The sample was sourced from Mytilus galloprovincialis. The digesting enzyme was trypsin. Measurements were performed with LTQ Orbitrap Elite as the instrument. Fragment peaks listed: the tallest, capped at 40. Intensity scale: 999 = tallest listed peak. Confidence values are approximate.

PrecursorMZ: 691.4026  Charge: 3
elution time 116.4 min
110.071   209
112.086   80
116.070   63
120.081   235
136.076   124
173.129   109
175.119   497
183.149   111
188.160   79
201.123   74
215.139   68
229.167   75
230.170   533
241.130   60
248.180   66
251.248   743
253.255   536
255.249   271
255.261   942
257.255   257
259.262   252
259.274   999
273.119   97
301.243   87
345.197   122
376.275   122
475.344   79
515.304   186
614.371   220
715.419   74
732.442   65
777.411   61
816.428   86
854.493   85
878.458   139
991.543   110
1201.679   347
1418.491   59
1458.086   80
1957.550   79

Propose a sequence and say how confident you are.
[+229.1629]-DLGVTRPLLTSTVTVDR, probability 0.99

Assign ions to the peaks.
imm R-NH3 112.086, y1 175.119, tag ion 230.170, y2-NH3 273.119, b1 345.197, b3 515.304, b4 614.371, b5 715.419, y7 777.411, b6-NH3 854.493, y8 878.458, y9 991.543, y11 1201.679

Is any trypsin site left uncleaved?
No, none.

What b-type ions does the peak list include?
b1, b3, b4 and b5.

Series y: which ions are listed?
y1, y7, y8, y9 and y11.

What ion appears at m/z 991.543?
mz=991.543; ion=y9; description=the last 9 residues (LTSTVTVDR), charge 1+